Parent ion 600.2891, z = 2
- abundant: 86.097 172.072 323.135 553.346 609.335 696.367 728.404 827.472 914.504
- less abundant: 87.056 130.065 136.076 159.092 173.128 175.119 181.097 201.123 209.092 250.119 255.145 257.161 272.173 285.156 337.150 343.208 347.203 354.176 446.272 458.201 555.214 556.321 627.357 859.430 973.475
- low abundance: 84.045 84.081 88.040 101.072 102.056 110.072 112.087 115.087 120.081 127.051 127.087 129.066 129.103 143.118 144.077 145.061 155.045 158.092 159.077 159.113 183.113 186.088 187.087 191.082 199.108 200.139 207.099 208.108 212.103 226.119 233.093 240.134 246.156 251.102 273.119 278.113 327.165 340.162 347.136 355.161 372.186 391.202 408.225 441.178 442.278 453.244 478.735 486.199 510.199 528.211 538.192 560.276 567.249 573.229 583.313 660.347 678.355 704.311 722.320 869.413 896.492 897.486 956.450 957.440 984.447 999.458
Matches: {"EPNYSYVTAR": "confident"}
PTMs: none; Chemical formula: C53H78N14O18; Mass error: +1.5 ppm; Matched intensity: 34%; Observed mass: 1198.564 Da; Stretches of unproven order: E1-P2
Explained peaks:
84.045: immonium E-H2O
87.056: immonium N
102.056: a1
112.087: immonium R-NH3
136.076: immonium Y
158.092: y1-NH3
175.119: y1
199.108: a2
209.092: b2-H2O
246.156: y2
323.135: b3-H2O
347.203: y3
446.272: y4
486.199: b4-H2O
528.211: internal NYSY
573.229: b5-H2O
609.335: y5
678.355: y6-H2O
696.367: y6
859.430: y7
956.450: y8-NH3
973.475: y8

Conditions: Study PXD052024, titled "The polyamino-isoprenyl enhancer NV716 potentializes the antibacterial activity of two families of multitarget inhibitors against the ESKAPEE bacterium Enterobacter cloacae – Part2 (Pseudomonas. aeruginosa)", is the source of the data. Sample organism: Pseudomonas aeruginosa BWHPSA046. The sample: strain: PAO1; material: total cell lysate; extract: streptavidin enrichment of desthiobiotin-clicked proteins. enzyme=trypsin. Acquired on Q Exactive Plus. These are deconvoluted peaks, so an ion of higher charge, the precursor included, can appear at its 1+ m/z.